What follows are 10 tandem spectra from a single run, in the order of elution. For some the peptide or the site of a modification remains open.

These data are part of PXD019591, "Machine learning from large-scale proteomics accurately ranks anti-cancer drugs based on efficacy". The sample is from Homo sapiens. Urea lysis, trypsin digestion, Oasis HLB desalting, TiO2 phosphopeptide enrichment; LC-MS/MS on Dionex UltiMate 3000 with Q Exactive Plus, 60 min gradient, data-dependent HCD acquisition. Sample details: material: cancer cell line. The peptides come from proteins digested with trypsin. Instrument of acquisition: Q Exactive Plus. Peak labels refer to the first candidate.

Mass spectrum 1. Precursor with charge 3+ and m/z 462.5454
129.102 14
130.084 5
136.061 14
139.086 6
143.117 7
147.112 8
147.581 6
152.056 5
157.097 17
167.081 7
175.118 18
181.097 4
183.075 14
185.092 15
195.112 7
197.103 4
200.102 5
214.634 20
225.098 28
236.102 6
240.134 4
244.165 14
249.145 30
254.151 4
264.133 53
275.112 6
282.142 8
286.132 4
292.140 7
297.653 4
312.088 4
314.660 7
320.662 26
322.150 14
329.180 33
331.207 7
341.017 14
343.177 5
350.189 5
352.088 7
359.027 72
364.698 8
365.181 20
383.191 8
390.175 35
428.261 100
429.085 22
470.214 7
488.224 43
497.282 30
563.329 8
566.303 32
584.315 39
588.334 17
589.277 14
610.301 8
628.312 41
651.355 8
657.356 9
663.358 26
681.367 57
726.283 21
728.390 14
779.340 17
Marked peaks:
- 428.26: y4
- 681.37: y7-H3PO4
- 264.13: int SPP-H2O
- 488.22: b5-H2O
- 584.32: y6-H3PO4
- 390.18: y7^2+
- 497.28: y5-H3PO4
- 249.15: y5-H3PO4^2+
- 225.10: b2
- 214.63: y4^2+
- 175.12: y1
- 157.10: int GV
- 779.34: y7
- 185.09: int SP
- 589.28: b6-H2O
- 322.15: b3
- 129.10: int GV-CO
- 282.14: int SPP
- 383.19: int PPST
- 331.21: y3
- 195.11: int PP
- 352.09: int PSS[+79.9663]
- 167.08: int SP-H2O
- 254.15: int PGV
- 197.10: a2
Putative peptide: HSPPSTPSS[+79.9663]PGVR - high, 98%
Molecular formula: C55H89N18O22P; Monoisotopic mass: 1384.6136 Da; Protein match: CapZ-interacting protein (RCSD1, Q6JBY9); Residues: 119-131; Neutral mass: 1384.614 Da; Residues the ladder does not order: H1-S2, P4-T6, P7-S9, G11-V12

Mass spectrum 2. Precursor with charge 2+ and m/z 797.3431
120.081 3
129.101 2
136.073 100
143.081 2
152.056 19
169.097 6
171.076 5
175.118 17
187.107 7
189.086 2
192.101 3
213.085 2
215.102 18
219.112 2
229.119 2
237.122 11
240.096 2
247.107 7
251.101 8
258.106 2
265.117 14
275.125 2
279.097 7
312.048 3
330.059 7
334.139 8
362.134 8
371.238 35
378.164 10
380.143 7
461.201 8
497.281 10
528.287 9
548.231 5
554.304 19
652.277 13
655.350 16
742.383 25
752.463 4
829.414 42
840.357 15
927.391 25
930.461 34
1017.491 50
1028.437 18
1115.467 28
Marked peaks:
- 1017.49: y11-H3PO4
- 829.41: y9-H3PO4
- 371.24: y3
- 930.46: y10-H3PO4
- 1115.47: y11
- 927.39: y9
- 742.38: y8-H3PO4
- 554.30: y6-H3PO4
- 215.10: b2
- 1028.44: y10
- 175.12: y1
- 655.35: y7-H3PO4
- 840.36: y8
- 265.12: int YT
- 652.28: y6
- 237.12: int YT-CO
- 497.28: y5-H3PO4
- 378.16: b3
- 461.20: b4-H2O
- 251.10: int DY-CO
- 362.13: int DYT-H2O
- 380.14: int DYT
- 247.11: int YT-H2O
- 279.10: int DY
- 187.11: a2
- 548.23: b5-H2O
- 171.08: int TS-H2O
- 189.09: int TS
Putative peptide: VDYTSTSSTGGS[+79.9663]PVR - high, 99%
Molecular formula: C62H101N18O29P; Monoisotopic mass: 1592.6719 Da; Protein match: E3 ubiquitin-protein ligase RBBP6 (RBBP6, Q7Z6E9); Residues: 1266-1280; Neutral mass: 1592.672 Da; Residues the ladder does not order: V1-D2, S8-T9, G10-S12, P13-V14

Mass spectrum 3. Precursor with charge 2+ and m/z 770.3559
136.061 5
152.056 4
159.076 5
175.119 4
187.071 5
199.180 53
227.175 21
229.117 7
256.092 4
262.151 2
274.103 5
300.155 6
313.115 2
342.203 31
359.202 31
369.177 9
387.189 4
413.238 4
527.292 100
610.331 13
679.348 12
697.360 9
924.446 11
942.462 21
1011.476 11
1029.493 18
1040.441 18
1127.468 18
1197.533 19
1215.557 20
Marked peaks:
- 342.20: b3
- 942.46: y10-H3PO4
- 1029.49: y11-H3PO4
- 1127.47: y11
- 1040.44: y10
- 229.12: b2
- 175.12: y1
- 413.24: b4
- 262.15: y2
Putative peptide: DLLASVPS[+79.9663]PSSSGSR - low, 45% / DLLASVPSPSS[+79.9663]SGSR - very low, 15% / DLLASVPSPS[+79.9663]SSGSR - very low, 15% / DLLASVPSPSSS[+79.9663]GSR - very low, 10%
Protein match: Stromal membrane-associated protein 2 (SMAP2, Q8WU79); Residues: 212-226; Neutral mass: 1538.697 Da

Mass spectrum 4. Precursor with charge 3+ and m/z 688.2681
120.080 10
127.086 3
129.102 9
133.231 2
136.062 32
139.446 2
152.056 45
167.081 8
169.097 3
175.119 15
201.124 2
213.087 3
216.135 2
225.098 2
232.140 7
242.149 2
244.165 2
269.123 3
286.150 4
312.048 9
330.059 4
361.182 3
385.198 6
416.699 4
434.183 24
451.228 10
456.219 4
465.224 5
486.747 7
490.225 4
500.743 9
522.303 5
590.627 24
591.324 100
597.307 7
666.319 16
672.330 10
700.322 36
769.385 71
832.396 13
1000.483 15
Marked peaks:
- 769.39: y7-H3PO4
- 434.18: y7^2+
- 666.32: b6-H3PO4
- 175.12: y1
- 672.33: y6-H3PO4
- 232.14: y2
- 385.20: y7-H3PO4^2+
- 490.23: y4
- 286.15: b2
- 361.18: y3
- 269.12: b2-NH3
Putative peptide: ERVPDS[+79.9663]PS[+79.9663]PAPS[+79.9663]LEEGR - fairly high, 95%
Molecular formula: C76H126N23O38P3; Monoisotopic mass: 2061.7847 Da; Protein match: Dachshund homolog 1 (DACH1, Q9UI36); Residues: 486-502; Neutral mass: 2061.782 Da; Residues the ladder does not order: E1-R2, V3-A10, P11-L13

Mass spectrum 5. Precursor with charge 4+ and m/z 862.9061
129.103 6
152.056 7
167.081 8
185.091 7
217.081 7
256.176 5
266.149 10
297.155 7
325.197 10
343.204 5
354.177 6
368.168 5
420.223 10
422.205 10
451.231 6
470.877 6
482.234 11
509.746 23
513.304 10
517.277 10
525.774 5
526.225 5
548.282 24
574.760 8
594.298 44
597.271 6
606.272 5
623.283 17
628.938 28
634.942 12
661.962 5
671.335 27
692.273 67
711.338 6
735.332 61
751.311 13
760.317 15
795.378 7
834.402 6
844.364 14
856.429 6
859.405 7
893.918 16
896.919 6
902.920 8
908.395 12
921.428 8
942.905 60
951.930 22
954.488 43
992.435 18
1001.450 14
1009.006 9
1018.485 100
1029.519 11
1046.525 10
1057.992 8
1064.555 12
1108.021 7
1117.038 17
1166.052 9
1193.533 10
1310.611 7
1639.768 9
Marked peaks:
- 1018.49: y10
- 735.33: y7
- 942.91: b18-H2O^2+
- 594.30: b6-H2O
- 954.49: y10-CH4SO
- 671.34: y7-CH4SO
- 509.75: y10^2+
- 992.44: b19-H2O^2+
- 1117.04: b22-H3PO4^2+
- 760.32: b14^2+
- 1001.45: b19^2+
- 844.36: b16^2+
- 751.31: b14-H2O^2+
- 908.40: b17^2+
- 634.94: b18^3+
- 422.21: y4
- 325.20: b3-H2O
- 1009.01: b20-H3PO4^2+
- 167.08: int SP-H2O
- 1057.99: b20^2+
- 902.92: b18-H3PO4^2+
- 921.43: y9
- 859.41: b17-H3PO4^2+
- 795.38: b16-H3PO4^2+
- 297.16: int PAQ
- 217.08: int SE
- 185.09: int SP
- 834.40: y8
- 711.34: b14-H3PO4^2+
- 129.10: y1-H2O
- 256.18: b2
- 368.17: y7^2+
- 343.20: b3
Putative peptide: RVSGPDPKPGS[+79.9663]NC[+57.0215]SPAQSVLSEVPSVPTN[+0.9840]GM[+15.9949]AK picked at isotope +1 - fairly high, 90%
Molecular formula: C140H232N41O54PS2; Monoisotopic mass: 3446.5847 Da; Protein match: Ubiquitin-like modifier-activating enzyme 1 (UBA1, P22314); Residues: 11-43; Neutral mass: 3447.595 Da (M+1 peak); Residues the ladder does not order: R1-V2, G4-S14, P15-A16, S21-V23, P27-N29, G30-K33

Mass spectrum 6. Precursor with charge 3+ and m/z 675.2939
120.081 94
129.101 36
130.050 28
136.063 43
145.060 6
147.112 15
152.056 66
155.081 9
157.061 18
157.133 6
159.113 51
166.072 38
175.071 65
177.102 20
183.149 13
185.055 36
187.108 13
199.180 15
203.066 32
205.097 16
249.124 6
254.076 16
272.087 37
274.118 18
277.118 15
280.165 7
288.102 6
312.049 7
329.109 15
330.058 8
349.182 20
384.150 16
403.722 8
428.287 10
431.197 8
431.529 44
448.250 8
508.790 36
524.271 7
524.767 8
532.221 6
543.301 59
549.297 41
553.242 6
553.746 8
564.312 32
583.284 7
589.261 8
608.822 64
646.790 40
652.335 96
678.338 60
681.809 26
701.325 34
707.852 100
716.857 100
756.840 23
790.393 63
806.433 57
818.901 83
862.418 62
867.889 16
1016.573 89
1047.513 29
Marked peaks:
- 716.86: y13-H3PO4^2+
- 652.34: y12-H3PO4^2+
- 120.08: F immonium
- 1016.57: y9
- 818.90: y15-H3PO4^2+
- 175.07: a2
- 608.82: y11-H3PO4^2+
- 790.39: y14-H3PO4^2+
- 862.42: y16-H3PO4^2+
- 678.34: y6
- 543.30: y10-H3PO4^2+
- 806.43: y7
- 159.11: int VS-CO
- 549.30: y5
- 272.09: b3-H2O
- 508.79: y9^2+
- 185.06: b2-H2O
- 701.33: y12^2+
- 203.07: b2
- 756.84: y13-H2O^2+
- 349.18: y3
- 177.10: int GF-CO
- 867.89: y15^2+
- 205.10: int GF
- 277.12: int FE
- 329.11: b4-H2O
- 187.11: int VS
- 448.25: y4
- 403.72: y7^2+
- 583.28: y10-H2O^2+
- 249.12: int FE-CO
- 145.06: int SG
Putative peptide: DSSGFESMS[+79.9663]PIKETVSSR - high, 99%
Molecular formula: C80H131N22O35PS; Monoisotopic mass: 2022.8606 Da; Protein match: Cell division cycle-associated protein 2 (CDCA2, Q69YH5); Residues: 928-945; Neutral mass: 2022.860 Da; Residues the ladder does not order: D1-S2, G4-E6, S7-S9, P10-I11, S16-R18

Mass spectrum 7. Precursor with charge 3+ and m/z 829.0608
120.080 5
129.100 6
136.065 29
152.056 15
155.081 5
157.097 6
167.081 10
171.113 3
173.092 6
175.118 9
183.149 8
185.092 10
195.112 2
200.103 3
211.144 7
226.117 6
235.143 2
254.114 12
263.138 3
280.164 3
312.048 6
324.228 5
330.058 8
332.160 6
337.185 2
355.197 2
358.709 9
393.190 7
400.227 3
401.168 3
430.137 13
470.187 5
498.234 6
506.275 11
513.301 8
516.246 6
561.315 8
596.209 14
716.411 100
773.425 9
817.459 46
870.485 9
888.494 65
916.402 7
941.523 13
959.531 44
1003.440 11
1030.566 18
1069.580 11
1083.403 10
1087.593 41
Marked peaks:
- 716.41: y6
- 888.49: y8
- 817.46: y7
- 959.53: y9
- 1087.59: y11
- 1030.57: y10
- 596.21: b5-H2O
- 941.52: y9-H2O
- 430.14: b3
- 1069.58: y11-H2O
- 1003.44: b10-H3PO4
- 506.28: y4
- 167.08: int PS-H2O
- 185.09: int PS
- 1083.40: b10-H2O
- 870.49: y8-H2O
- 175.12: y1
- 358.71: y6^2+
- 183.15: int PI-CO
- 211.14: int PI
- 916.40: b9-H3PO4
- 393.19: y3
- 157.10: int PS-CO
- 332.16: b3-H3PO4
- 516.25: b5-H3PO4
- 173.09: int AT
- 155.08: int AT-H2O
- 324.23: int PII
- 401.17: int PSSE
- 171.11: int LG
- 263.14: b2
- 400.23: y7-H2O^2+
- 200.10: int GAA
- 355.20: int PSLG
- 235.14: a2
Putative peptide: VYS[+79.9663]PSPSSESPSLGAAATPIIMSR - high, 98%
Molecular formula: C104H170N27O39PS; Monoisotopic mass: 2484.1608 Da; Protein match: Rap1 GTPase-activating protein 2 (RAP1GAP2, Q684P5); Residues: 676-699; Neutral mass: 2484.161 Da; Residues the ladder does not order: V1-Y2, P4-L13, P19-I20, M22-S23

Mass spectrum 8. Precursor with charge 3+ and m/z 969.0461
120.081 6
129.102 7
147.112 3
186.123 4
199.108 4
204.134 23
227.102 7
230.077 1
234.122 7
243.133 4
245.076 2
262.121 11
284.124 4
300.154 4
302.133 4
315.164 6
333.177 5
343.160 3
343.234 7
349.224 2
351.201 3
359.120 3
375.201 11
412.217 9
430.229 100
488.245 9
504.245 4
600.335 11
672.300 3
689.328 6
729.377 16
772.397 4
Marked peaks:
- 430.23: y4
- 204.13: y2
- 729.38: y7
- 600.34: y6
- 375.20: b3
- 262.12: b2
- 412.22: y4-H2O
- 234.12: a2
- 129.10: y1-H2O
- 227.10: int PE
- 120.08: F immonium
- 315.16: y3-H2O
- 689.33: b6
- 333.18: y3
- 284.12: int PEG
- 186.12: y2-H2O
- 504.25: b4
- 243.13: int LE
- 199.11: int PE-CO
- 300.15: int IEG
- 672.30: b6-NH3
- 359.12: int END
- 147.11: y1
- 245.08: int DE
- 230.08: int ND
Putative peptide: NFLENADDS[+79.9663]DEDEENDMIEGIPEGK - fairly high, 90%
Molecular formula: C115H174N29O55PS; Monoisotopic mass: 2904.1168 Da; Protein match: Striatin-3 (STRN3, Q13033); Residues: 249-273; Neutral mass: 2904.116 Da; Residues the ladder does not order: N1-F2, N5-A6, D7-I18, G20-I21

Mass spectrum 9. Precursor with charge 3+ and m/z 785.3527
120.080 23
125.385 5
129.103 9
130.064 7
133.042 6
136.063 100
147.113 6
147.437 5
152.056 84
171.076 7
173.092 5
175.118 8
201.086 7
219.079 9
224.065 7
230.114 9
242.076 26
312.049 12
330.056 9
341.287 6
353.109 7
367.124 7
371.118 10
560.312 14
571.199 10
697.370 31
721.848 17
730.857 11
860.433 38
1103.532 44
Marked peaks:
- 1103.53: y9
- 860.43: y7
- 697.37: y6
- 242.08: b3-H3PO4
- 560.31: y5
- 571.20: b6-H3PO4
- 371.12: b4-H3PO4
- 175.12: y1
Putative peptide: S[+79.9663]DGEAELLQDLGWYHGNLTR - fairly high, 90%
Molecular formula: C99H149N28O37P; Monoisotopic mass: 2353.0376 Da; Protein match: Dual adapter for phosphotyrosine and 3-phosphotyrosine and 3-phosphoinositide (DAPP1, Q9UN19); Residues: 23-42; Neutral mass: 2353.036 Da; Residues the ladder does not order: S1-L11, G12-W13, G16-T19

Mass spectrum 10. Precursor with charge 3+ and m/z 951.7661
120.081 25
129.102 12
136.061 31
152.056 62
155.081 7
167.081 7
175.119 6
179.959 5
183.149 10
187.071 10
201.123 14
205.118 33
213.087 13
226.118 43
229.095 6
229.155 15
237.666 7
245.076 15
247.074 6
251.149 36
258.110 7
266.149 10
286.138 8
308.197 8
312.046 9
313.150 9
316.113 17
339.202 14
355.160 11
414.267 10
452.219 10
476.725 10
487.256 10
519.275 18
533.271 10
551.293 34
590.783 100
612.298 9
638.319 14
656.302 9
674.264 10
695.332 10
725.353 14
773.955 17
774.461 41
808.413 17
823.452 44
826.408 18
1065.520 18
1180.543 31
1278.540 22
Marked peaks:
- 590.78: b12-H3PO4^2+
- 251.15: b2
- 551.29: b5
- 205.12: y2
- 1180.54: b12-H3PO4
- 1278.54: b12
- 826.41: b8
- 1065.52: b11-H3PO4
- 316.11: int ADE
- 339.20: int PQL
- 638.32: b6
- 725.35: b7
- 533.27: b11-H3PO4^2+
- 452.22: b4
- 476.73: b10-H3PO4^2+
- 656.30: b13-H3PO4^2+
- 313.15: int SPQ
Putative peptide: HLSNVSSTGS[+79.9663]IDMVDSPQLATLADEVS - fairly high, 85%
Molecular formula: C115H190N31O49PS; Monoisotopic mass: 2852.2787 Da; Protein match: Microtubule-associated protein tau (MAPT, P10636); Residues: 724-750; Neutral mass: 2852.276 Da; Residues the ladder does not order: H1-L2, S3-N4, G9-D12, M13-E25, V26-S27